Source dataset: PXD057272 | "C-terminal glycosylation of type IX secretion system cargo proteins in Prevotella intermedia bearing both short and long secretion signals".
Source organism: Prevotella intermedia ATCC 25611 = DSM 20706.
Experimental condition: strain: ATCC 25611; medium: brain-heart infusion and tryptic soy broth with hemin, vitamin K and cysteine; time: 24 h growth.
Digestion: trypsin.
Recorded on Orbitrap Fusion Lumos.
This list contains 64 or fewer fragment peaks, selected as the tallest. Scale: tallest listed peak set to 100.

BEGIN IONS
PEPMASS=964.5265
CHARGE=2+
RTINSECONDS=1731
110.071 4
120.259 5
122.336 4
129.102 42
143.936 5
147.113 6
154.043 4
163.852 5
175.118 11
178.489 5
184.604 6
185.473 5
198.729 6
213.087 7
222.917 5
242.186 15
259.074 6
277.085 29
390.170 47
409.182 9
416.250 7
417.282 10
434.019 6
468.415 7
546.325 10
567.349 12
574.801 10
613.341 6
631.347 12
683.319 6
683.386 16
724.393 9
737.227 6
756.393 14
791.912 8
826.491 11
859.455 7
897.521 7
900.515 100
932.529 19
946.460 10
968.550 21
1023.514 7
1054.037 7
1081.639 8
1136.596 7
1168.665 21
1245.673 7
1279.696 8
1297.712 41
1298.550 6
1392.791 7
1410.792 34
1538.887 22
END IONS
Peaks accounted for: [(110.071, "immonium H"), (129.102, "y1-H2O"), (147.113, "y1"), (213.087, "b2-CH4SO"), (242.186, "int IK"), (259.074, "b2-H2O"), (277.085, "b2"), (390.170, "b3"), (409.182, "int HEAA"), (417.282, "y4"), (546.325, "y5"), (567.349, "b5-CH4SO"), (613.341, "b5-H2O"), (631.347, "b5"), (683.386, "y6"), (756.393, "b13^2"), (791.912, "b14^2"), (826.491, "y15^2"), (897.521, "y8"), (932.529, "p-CH4SO^2"), (968.550, "y9"), (1081.639, "y10"), (1168.665, "y11"), (1245.673, "b11"), (1279.696, "y12-H2O"), (1297.712, "y12"), (1392.791, "y13-H2O"), (1410.792, "y13"), (1538.887, "y14")]
Interpretation: M[Oxidation]EIKIESLATIHEAAKK [99%]
Chemical formula: C84H146N22O27S; Explained intensity: 64%; Backbone bonds with an ion: 13 of 16; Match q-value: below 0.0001